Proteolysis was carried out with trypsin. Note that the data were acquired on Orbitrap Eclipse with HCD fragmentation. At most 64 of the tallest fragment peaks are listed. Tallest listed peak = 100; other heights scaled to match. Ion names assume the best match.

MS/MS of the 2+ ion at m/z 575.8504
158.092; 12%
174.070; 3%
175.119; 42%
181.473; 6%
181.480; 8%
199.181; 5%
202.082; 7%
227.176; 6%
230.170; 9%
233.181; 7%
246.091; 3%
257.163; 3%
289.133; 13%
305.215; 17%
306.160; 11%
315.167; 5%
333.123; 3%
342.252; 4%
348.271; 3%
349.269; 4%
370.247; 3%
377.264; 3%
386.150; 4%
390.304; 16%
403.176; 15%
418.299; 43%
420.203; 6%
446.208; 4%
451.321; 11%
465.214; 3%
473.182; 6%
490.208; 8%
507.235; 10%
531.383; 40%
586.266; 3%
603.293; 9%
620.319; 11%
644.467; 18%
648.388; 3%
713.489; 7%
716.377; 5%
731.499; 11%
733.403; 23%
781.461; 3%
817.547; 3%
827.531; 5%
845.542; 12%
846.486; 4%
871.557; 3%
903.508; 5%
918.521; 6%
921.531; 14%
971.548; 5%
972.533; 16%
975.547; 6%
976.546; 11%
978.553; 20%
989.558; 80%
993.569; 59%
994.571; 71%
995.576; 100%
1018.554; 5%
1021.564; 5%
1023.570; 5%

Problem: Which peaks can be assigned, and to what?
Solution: y1-NH3 = 158.092, y1 = 175.119, y2-NH3 = 289.133, cleaved tag = 305.215, y2 = 306.160, LSN internal = 315.167, SNM internal = 333.123, a1 = 390.304, y3-NH3 = 403.176, b1 = 418.299, y3 = 420.203, LSNM internal = 446.208, y4-NH3 = 490.208, y4 = 507.235, b2 = 531.383, y5-NH3 = 603.293, y5 = 620.319, b3 = 644.467, b4-H2O = 713.489, y6-NH3 = 716.377, b4 = 731.499, y6 = 733.403, a5 = 817.547, b5-H2O = 827.531, b5 = 845.542

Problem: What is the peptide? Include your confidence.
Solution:
1. [TMTpro]-IILSNMR (prob. 99%)

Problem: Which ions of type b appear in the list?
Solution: b1, b2, b3, b4 and b5.

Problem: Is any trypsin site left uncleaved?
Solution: No missed sites.